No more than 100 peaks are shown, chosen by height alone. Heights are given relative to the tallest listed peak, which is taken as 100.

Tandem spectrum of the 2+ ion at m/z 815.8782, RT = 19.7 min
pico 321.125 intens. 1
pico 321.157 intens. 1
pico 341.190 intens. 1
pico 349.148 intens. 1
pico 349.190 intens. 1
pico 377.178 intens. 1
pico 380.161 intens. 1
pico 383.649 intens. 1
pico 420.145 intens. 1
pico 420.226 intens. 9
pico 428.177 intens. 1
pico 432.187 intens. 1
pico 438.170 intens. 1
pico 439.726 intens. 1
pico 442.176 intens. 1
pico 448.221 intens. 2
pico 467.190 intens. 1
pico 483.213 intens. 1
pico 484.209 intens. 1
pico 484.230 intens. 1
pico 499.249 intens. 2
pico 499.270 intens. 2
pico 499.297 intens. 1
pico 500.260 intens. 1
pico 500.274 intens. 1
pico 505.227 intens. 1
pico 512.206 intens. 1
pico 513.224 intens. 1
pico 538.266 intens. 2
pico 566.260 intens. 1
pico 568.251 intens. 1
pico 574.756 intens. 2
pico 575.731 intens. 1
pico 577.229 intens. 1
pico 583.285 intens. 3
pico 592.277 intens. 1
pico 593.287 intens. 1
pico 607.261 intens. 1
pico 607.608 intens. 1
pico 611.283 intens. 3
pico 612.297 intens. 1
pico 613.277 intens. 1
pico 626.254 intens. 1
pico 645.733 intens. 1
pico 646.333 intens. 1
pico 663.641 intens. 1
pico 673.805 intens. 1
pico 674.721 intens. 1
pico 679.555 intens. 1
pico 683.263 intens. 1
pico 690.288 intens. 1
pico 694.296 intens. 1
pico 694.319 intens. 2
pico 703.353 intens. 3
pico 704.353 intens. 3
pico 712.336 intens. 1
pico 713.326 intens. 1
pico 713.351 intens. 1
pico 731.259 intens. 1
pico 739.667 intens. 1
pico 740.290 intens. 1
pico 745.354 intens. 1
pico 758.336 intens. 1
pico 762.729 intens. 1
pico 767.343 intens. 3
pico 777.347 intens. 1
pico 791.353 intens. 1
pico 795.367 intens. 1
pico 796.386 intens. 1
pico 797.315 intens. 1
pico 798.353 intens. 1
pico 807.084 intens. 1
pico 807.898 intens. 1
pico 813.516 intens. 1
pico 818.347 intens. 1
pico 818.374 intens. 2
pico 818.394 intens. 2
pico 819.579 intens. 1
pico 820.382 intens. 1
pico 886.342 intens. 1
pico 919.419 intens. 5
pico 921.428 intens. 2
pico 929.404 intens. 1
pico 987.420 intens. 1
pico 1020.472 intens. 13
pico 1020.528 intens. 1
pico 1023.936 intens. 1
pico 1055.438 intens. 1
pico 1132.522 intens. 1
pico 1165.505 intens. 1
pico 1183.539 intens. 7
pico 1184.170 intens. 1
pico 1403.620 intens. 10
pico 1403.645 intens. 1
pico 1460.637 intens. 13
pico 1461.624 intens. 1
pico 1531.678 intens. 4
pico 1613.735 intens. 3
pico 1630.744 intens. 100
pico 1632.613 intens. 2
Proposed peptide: VAGGYYTTDGFSAH[Carbamidomethyl]K 50%; or VAGGYYTTDGFSAHK[Carbamidomethyl] 25%
The site of the modification is ambiguous.
Precursor neutral mass: 1629.742 Da
Annotated peaks, assuming the first:
m/z 1630.744: parent
m/z 1460.637: y13
m/z 1020.472: y9
m/z 1403.620: y12
m/z 420.226: a5
m/z 1183.539: y10
m/z 919.419: y8
m/z 1531.678: y14
m/z 703.353: y6
m/z 583.285: a6
m/z 611.283: b6
m/z 448.221: b5
m/z 818.374: y7
m/z 694.319: b7-H2O
m/z 499.270: y4
m/z 341.190: y2
m/z 349.148: internal AGGY
m/z 592.277: y10++
m/z 673.805: y11++
m/z 500.274: y4 iso1
m/z 428.177: internal YYT
m/z 795.367: b8-H2O
m/z 1165.505: y10-H2O
m/z 646.333: y5
m/z 712.336: b7

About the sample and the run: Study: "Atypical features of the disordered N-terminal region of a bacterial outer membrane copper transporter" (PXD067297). The sample was obtained from Caulobacter vibrioides NA1000. Sample conditions: strain: NA1000; medium: PYE. The digestion used trypsin. Mass spectrometer used: timsTOF Pro.